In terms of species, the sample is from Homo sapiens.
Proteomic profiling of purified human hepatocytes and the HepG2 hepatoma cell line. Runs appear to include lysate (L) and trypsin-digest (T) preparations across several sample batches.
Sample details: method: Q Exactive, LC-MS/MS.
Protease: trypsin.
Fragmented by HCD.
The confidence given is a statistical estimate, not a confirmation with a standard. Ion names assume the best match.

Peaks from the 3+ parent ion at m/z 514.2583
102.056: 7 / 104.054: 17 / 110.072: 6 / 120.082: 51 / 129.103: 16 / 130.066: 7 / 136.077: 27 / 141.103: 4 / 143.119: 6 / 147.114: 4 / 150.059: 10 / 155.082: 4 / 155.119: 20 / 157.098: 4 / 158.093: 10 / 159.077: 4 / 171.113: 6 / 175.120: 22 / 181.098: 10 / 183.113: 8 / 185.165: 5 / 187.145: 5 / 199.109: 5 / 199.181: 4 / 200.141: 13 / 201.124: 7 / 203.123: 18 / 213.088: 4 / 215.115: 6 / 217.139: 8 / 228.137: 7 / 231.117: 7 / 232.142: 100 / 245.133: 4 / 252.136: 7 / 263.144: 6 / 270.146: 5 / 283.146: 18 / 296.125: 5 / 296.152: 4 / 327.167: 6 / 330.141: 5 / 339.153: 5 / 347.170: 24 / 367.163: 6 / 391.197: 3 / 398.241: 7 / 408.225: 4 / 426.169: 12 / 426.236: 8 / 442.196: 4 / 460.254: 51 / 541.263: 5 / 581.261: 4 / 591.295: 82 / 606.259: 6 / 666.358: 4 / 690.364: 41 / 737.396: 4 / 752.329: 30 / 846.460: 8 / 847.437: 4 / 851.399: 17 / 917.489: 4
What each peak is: 175.120 (y1 +R), 232.142 (y2 +G), 347.170 (y3 +D), 460.254 (y4 +L), 591.295 (y5 +M), 296.152 (y5^2), 690.364 (y6 +V), 846.460 (y8 +GV), 917.489 (y9 +A), 426.169 (b3 +FYD), 752.329 (b7), 851.399 (b8 +V), 158.093 (y1-NH3), 215.115 (y2-NH3), 330.141 (y3-NH3), 606.259 (b5-H2O), 283.146 (a2), 129.103 (GV-CO internal), 157.098 (GV internal), 171.113 (PT-CO internal), 181.098 (PT-H2O internal), 199.109 (PT internal), 203.123 (VM-CO internal), 213.088 (DP internal), 217.139 (ML-CO internal), 228.137 (AGV internal), 231.117 (VM internal), 245.133 (ML internal), 252.136 (PTA-H2O internal), 270.146 (PTA internal), 327.167 (PTAG internal), 426.236 (PTAGV internal), 104.054 (immonium M), 120.082 (immonium F), 136.077 (immonium Y)
Best candidate: FYDPTAGVVMLDGR
Certainty: 99%
PTMs: none | Theoretical neutral mass: 1539.7392 Da | Intensity explained: 79% | Cleavages seen: 10 of 13 | Protein's organism: Homo sapiens